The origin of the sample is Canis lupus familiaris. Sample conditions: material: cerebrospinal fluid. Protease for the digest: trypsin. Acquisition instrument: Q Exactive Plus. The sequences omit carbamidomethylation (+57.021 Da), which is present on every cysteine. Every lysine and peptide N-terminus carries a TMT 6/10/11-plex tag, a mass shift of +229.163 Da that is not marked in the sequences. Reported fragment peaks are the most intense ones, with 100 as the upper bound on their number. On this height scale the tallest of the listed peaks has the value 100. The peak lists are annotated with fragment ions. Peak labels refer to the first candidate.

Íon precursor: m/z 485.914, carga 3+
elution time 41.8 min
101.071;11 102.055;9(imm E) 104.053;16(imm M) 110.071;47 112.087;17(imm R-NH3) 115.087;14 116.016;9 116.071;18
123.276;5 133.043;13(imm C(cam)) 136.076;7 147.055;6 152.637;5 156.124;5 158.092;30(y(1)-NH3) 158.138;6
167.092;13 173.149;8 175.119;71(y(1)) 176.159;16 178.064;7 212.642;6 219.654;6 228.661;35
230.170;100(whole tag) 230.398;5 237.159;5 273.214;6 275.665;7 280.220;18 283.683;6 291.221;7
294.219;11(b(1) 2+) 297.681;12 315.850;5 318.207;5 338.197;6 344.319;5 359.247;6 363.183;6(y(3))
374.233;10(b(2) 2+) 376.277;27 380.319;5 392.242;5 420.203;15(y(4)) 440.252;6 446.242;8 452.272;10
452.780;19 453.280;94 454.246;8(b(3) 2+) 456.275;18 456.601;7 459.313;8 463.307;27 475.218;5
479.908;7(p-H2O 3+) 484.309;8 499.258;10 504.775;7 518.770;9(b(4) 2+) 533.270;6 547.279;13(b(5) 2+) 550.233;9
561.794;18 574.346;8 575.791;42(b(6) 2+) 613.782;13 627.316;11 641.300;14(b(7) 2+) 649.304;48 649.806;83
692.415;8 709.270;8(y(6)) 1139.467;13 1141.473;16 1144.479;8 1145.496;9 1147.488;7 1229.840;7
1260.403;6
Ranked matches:
1) KCCEGGMR: 99%
PTMs: only the fixed ones | Molecular formula: C52[13C]8H104N16[15N]2O17S3 | Monoisotopic mass: 1454.7198 Da | Intensity explained: 32% | Backbone bonds with an ion: 7 of 7 | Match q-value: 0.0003 | Protein: Complement C3 (C3, A0A8C0NYP3) | Residues: 740-747 | Taxon: Canis lupus